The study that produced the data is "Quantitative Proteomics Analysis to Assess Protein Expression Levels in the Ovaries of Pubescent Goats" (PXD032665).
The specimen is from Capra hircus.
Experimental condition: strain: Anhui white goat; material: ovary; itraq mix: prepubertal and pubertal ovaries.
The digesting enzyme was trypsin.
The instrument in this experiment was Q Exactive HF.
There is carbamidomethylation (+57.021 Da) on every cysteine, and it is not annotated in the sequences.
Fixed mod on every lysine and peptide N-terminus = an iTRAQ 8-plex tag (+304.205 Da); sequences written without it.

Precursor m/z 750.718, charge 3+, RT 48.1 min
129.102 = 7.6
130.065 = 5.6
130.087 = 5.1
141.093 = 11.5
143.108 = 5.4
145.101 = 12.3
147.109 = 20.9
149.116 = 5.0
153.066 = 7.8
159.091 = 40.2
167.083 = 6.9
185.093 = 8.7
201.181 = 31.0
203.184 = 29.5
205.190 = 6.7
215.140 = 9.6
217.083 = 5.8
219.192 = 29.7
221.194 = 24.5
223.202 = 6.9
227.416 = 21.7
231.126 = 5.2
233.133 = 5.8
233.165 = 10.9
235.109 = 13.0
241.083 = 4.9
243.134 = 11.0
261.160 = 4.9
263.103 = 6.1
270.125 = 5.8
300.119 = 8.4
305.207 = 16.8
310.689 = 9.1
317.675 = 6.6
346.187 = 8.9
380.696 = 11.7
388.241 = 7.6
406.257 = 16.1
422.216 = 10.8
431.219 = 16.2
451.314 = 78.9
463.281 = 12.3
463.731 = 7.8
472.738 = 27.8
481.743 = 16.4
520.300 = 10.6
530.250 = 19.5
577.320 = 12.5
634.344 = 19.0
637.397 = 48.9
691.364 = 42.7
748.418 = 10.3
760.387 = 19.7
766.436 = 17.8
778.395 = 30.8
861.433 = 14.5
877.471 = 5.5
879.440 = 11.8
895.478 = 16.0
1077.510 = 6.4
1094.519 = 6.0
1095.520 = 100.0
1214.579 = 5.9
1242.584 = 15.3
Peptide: TGGGGGSTTDFLEEWK [99%]
Modifications: only the fixed ones | Protein: Pro-apoptotic WT1 regulator (PAWR, A0A452EJ83) | Location: 8-23 | Protein's organism: Capra hircus | Neutral mass: 2249.132 Da | Order not shown by the fragments: T9-D10
Assignments: W immonium = 159.091; FL-CO internal = 233.165; LE internal = 243.134; FL internal = 261.160; DF internal = 263.103; y2-NH3 2+ = 310.689; b1 = 406.257; y1 = 451.314; b2 = 463.281; b3 = 520.300; b4 = 577.320; b5 = 634.344; y2 = 637.397; b6 = 691.364; y3-H2O = 748.418; b7-H2O = 760.387; y3 = 766.436; b7 = 778.395; b8-H2O = 861.433; y4-H2O = 877.471; b8 = 879.440; y4 = 895.478; b10-H2O = 1077.510; b10 = 1095.520; b11 = 1242.584